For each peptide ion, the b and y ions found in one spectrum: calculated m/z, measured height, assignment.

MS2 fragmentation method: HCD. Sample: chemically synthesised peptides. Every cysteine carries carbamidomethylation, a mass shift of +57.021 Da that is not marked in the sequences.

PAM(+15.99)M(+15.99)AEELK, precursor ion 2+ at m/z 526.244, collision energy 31
147.113 | 100.0 (y1)
169.097 | 99.3 (b2)
260.197 | 62.1 (y2)
589.319 | 17.1 (y5)
736.355 | 30.3 (y6)
792.290 | 25.8 (b7)
883.390 | 31.0 (y7)
954.427 | 26.4 (y8)

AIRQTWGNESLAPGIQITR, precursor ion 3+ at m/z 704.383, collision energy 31
175.119 | 4.2 (y1)
185.128 | 1.4 (b2)
276.167 | 2.4 (y2)
341.230 | 3.0 (b3)
389.251 | 1.5 (y3)
392.737 | 34.0 (y7++)
428.256 | 4.9 (y8++)
464.243 | 1.5 (b8++)
469.288 | 1.2 (b4)
517.309 | 7.2 (y4)
528.765 | 8.9 (b9++)
570.336 | 4.7 (b5)
572.281 | 6.1 (b10++)
628.823 | 0.8 (b11++)
630.393 | 3.0 (y5)
687.415 | 13.0 (y6)
756.415 | 6.7 (b6)
784.468 | 100.0 (y7)
813.437 | 6.5 (b7)
855.505 | 26.2 (y8)
927.480 | 6.0 (b8)
968.589 | 7.0 (y9)
1055.621 | 6.9 (y10)
1056.522 | 4.0 (b9)
1143.554 | 10.6 (b10)
1184.663 | 0.9 (y11)
1256.638 | 4.4 (b11)
1327.675 | 8.2 (b12)

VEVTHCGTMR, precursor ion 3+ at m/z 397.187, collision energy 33
175.119 | 27.4 (y1)
229.118 | 34.9 (b2)
306.159 | 3.3 (y2)
381.163 | 77.4 (y6++)
407.207 | 4.0 (y3)
431.687 | 33.8 (y7++)
464.229 | 39.9 (y4)
481.221 | 8.6 (y8++)
545.742 | 7.6 (y9++)
624.259 | 100.0 (y5)
761.318 | 33.0 (y6)
862.366 | 23.2 (y7)

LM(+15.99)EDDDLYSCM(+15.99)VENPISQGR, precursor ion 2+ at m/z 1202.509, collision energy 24
175.119 | 9.4 (y1)
232.140 | 39.9 (y2)
261.127 | 13.0 (b2)
360.199 | 24.0 (y3)
390.169 | 7.2 (b3)
447.231 | 77.1 (y4)
505.196 | 9.3 (b4)
560.315 | 5.0 (y5)
620.223 | 8.6 (b5)
657.368 | 100.0 (y6)
735.250 | 19.1 (b6)
771.411 | 50.0 (y7)
848.334 | 17.6 (b7)
900.453 | 33.3 (y8)
999.522 | 15.5 (y9)
1011.398 | 19.7 (b8)
1072.449 | 3.4 (y18++)
1098.430 | 5.9 (b9)
1146.557 | 9.2 (y10)
1258.460 | 4.0 (b10)
1306.588 | 17.4 (y11)
1393.620 | 54.2 (y12)
1405.496 | 4.4 (b11)
1504.564 | 6.0 (b12)
1556.683 | 24.2 (y13)
1633.607 | 5.4 (b13)
1669.767 | 4.0 (y14)
1747.650 | 7.7 (b14)
1784.794 | 2.3 (y15)
1957.786 | 2.0 (b16)

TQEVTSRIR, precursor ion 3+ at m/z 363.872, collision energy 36
175.119 | 100.0 (y1)
222.656 | 4.7 (y3++)
230.114 | 31.1 (b2)
266.172 | 19.3 (y4++)
288.203 | 41.5 (y2)
316.696 | 78.7 (y5++)
359.156 | 2.2 (b3)
366.230 | 92.9 (y6++)
430.751 | 72.5 (y7++)
444.304 | 1.6 (y3)
494.780 | 17.8 (y8++)
531.336 | 13.4 (y4)
632.384 | 30.1 (y5)
731.452 | 7.8 (y6)
860.495 | 2.2 (y7)

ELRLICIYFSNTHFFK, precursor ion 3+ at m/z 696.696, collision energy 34
147.113 | 25.4 (y1)
243.134 | 2.2 (b2)
294.181 | 18.7 (y2)
313.205 | 2.6 (b5++)
393.221 | 24.6 (b6++)
397.203 | 3.5 (y6++)
399.235 | 5.6 (b3)
440.719 | 7.7 (y7++)
441.250 | 20.2 (y3)
449.763 | 4.2 (b7++)
512.319 | 9.5 (b4)
514.253 | 6.9 (y8++)
578.309 | 22.1 (y4)
595.785 | 4.0 (y9++)
625.403 | 41.8 (b5)
679.356 | 17.0 (y5)
785.434 | 100.0 (b6)
793.399 | 18.8 (y6)
824.419 | 2.8 (b13++)
880.431 | 67.9 (y7)
898.518 | 83.2 (b7)
1027.500 | 66.5 (y8)
1061.581 | 44.9 (b8)
1190.563 | 30.7 (y9)
1208.650 | 4.0 (b9)
1510.772 | 4.4 (b12)

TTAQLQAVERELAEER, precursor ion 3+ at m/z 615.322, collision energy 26
203.103 | 16.7 (b2)
274.140 | 0.5 (b3)
304.162 | 4.7 (y2)
402.198 | 4.6 (b4)
433.204 | 0.5 (y3)
451.738 | 2.3 (y7++)
504.241 | 3.2 (y4)
515.282 | 1.5 (b5)
516.259 | 4.4 (y8++)
565.794 | 4.3 (y9++)
601.312 | 13.8 (y10++)
614.320 | 1.6 (b11++)
617.325 | 1.0 (y5)
643.341 | 2.4 (b6)
665.341 | 32.3 (y11++)
721.884 | 45.9 (y12++)
746.368 | 0.7 (y6)
785.913 | 38.3 (y13++)
821.431 | 100.0 (y14++)
871.955 | 5.0 (y15++)